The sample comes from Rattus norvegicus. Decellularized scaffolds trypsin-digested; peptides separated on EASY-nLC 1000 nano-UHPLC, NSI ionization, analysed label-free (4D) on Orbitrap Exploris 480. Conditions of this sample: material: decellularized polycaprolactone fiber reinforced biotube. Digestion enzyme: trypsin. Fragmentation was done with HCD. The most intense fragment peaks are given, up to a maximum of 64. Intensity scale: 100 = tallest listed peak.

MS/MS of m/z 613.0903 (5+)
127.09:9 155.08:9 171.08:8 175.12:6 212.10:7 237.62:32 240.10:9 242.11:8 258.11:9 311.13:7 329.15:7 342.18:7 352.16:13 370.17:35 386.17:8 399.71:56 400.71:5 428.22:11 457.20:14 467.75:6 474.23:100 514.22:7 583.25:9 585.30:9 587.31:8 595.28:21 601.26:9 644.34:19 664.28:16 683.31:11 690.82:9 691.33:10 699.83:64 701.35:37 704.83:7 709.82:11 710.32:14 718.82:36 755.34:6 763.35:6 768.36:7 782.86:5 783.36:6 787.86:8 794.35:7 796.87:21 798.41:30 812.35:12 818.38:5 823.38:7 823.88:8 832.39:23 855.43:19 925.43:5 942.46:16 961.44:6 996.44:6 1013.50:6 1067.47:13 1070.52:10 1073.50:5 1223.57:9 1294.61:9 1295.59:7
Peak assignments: y1 = 175.12 | y4 = 474.23 | y4²⁺ = 237.62 | y5 = 587.31 | y6 = 644.34 | y7 = 701.35 | y8 = 798.41 | y8²⁺ = 399.71 | y9 = 855.43 | y9²⁺ = 428.22 | y10 = 942.46 | y11 = 1013.50 | y12 = 1070.52 | y16²⁺ = 699.83 | b2 = 155.08 | b3 = 242.11 | b5 = 370.17 | b16²⁺ = 683.31 | b17²⁺ = 718.82 | b18²⁺ = 768.36 | b19²⁺ = 796.87 | b20²⁺ = 832.39 | y4-NH3 = 457.20 | y7-H2O²⁺ = 342.18 | y16-H2O²⁺ = 690.82 | b5-H2O = 352.16 | b17-H2O²⁺ = 709.82 | b19-H2O²⁺ = 787.86 | b20-H2O²⁺ = 823.38 | b20-NH3²⁺ = 823.88 | a2 = 127.09 | internal-P(+15.99)G = 171.08 | internal-GPG = 212.10 | internal-GEA-H2O = 240.10 | internal-GEA = 258.11 | internal-SGAP(+15.99) = 329.15 | internal-P(+15.99)GSAG = 386.17 | y16-H2O²⁺ iso1 = 691.33 | b17-H2O²⁺ iso1 = 710.32
Peptide: GPSGAP(+15.99)GPDGNKGEAGAVGAP(+15.99)GSAGASGPGGLP(+15.99)GER
Match confidence: 0.60
Lower-ranked matches: none of these (0.40)